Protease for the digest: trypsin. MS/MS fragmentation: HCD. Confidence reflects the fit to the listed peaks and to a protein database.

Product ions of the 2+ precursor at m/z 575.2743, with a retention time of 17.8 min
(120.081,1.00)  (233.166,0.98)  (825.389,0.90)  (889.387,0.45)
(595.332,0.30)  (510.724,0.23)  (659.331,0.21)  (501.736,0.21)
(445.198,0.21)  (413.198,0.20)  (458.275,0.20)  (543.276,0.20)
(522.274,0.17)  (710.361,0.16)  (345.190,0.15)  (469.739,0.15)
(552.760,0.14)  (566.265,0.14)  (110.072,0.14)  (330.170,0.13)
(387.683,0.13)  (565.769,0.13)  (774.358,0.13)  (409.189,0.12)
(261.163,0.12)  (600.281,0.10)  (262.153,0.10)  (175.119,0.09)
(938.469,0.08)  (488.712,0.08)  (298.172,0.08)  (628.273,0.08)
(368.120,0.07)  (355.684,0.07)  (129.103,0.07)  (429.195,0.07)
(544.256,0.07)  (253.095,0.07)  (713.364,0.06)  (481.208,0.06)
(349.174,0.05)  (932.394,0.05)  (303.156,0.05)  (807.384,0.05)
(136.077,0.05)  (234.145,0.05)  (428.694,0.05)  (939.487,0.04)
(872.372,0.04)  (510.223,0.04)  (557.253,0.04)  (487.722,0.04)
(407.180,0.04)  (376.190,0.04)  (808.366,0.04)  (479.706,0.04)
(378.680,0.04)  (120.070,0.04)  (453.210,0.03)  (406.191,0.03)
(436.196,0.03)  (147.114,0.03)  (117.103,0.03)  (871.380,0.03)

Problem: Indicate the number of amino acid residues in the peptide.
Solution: Number of residues: 9.

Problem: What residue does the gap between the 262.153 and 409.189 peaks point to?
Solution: Gap: 147.036 | Match: methionine (M) with oxidation | Residue mass: 147.035

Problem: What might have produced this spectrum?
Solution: FIDDHIM(+15.99)SR [very high]

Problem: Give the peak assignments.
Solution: 110.072 is immonium H | 120.081 is immonium F | 175.119 is y(1) | 233.166 is a(2) | 253.095 is internal DH | 261.163 is b(2) | 262.153 is y(2) | 298.172 is y(5)-CH4SO^2+ | 330.170 is y(5)^2+ | 345.190 is y(3)-CH4SO | 355.684 is y(6)-CH4SO^2+ | 368.120 is internal DDH | 376.190 is b(3) | 378.680 is y(6)-H2O^2+ | 387.683 is y(6)^2+ | 409.189 is y(3) | 413.198 is y(7)-CH4SO^2+ | 436.196 is y(7)-H2O^2+ | 445.198 is y(7)^2+ | 458.275 is y(4)-CH4SO | 469.739 is y(8)-CH4SO^2+ | 481.208 is internal IDDH | 501.736 is y(8)^2+ | 522.274 is y(4) | 543.276 is precursor-CH4SO^2+ | 566.265 is precursor-H2O^2+ | 595.332 is y(5)-CH4SO | 600.281 is a(5) | 628.273 is b(5) | 659.331 is y(5) | 710.361 is y(6)-CH4SO | 774.358 is y(6) | 825.389 is y(7)-CH4SO | 871.380 is y(7)-H2O | 872.372 is y(7)-NH3 | 889.387 is y(7) | 938.469 is y(8)-CH4SO

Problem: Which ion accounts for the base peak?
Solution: m/z 120.081 is identified as immonium F, representing the immonium ion of phenylalanine.

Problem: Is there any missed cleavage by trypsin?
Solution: Zero.

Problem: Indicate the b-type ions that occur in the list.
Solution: b2, b3 and b5.

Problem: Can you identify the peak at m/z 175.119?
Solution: Peak at m/z 175.119, assigned y(1): the last residue (R), charge 1+.